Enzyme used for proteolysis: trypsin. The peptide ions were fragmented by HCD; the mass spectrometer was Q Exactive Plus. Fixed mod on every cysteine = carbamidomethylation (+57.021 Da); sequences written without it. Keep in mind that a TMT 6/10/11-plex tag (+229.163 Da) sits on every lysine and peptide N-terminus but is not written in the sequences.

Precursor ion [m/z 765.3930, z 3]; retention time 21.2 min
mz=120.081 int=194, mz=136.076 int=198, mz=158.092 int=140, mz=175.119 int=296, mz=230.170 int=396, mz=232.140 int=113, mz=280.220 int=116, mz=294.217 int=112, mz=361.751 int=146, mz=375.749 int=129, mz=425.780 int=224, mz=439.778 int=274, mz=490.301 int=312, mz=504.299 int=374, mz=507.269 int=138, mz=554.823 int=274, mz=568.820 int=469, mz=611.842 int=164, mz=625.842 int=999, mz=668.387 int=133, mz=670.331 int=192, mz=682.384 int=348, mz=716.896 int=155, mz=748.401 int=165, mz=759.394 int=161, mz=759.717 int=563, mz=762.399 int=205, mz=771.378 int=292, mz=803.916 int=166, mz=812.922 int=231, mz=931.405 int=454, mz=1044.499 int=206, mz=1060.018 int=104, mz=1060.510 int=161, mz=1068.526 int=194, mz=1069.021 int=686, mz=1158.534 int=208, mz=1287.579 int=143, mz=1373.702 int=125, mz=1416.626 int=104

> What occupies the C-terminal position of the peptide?
Arginine, R.

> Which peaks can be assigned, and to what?
175.119: y1 +R
232.140: y2 +G
507.269: y4 +FQ
670.331: y5 +Y
771.378: y6 +T
931.405: y7 +C
1044.499: y8 +L
1158.534: y9 +N
1287.579: y10 +E
1416.626: y11 +E
294.217: b1^2+ +K
375.749: b2^2+ +Y
439.778: b3^2+ +Q
504.299: b4^2+ +E
568.820: b5^2+ +E
625.842: b6^2+ +N
682.384: b7^2+ +L
762.399: b8^2+ +C
812.922: b9^2+ +T
158.092: y1-NH3
803.916: b9-H2O^2+
759.394: p-H2O^3+
759.717: p-NH3^3+
120.081: immonium F
136.076: immonium Y
230.170: tag ion

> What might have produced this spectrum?
KYQEENLCTYFQGR
Posterior probability: 99%